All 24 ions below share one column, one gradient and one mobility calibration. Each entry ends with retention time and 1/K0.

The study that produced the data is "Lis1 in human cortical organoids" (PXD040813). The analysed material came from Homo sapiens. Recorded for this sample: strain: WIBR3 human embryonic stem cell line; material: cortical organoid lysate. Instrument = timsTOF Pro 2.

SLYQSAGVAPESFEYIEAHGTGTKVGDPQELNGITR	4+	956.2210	62.8	1.019
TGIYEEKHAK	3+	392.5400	3.7	0.688
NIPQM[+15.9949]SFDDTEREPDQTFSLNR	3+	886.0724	49.3	0.929
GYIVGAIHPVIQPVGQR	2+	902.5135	51.8	1.126
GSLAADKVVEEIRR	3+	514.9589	35.2	0.783
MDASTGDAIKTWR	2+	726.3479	31.8	0.988
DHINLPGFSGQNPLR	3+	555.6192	55.2	0.794
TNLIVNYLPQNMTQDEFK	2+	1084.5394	70.4	1.167
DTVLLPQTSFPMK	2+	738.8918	62.9	0.965
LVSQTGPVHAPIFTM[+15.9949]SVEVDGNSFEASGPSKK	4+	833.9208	55.2	1.019
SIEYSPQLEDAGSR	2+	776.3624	36.6	0.956
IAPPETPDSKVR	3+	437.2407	19.8	0.754
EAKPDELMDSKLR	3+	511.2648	25.6	0.813
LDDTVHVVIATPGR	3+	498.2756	42.7	0.781
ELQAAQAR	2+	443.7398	6.4	0.775
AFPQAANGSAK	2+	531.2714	11.1	0.832
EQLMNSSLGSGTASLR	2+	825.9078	43.3	1.016
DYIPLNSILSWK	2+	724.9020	83.1	0.940
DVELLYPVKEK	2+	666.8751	44.9	0.967
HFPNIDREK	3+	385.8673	13.9	0.688
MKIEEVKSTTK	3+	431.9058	9.1	0.734
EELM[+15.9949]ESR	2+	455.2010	5.5	0.774
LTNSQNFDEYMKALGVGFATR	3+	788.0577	71.8	0.904
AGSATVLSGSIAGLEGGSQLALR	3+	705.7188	67.3	0.958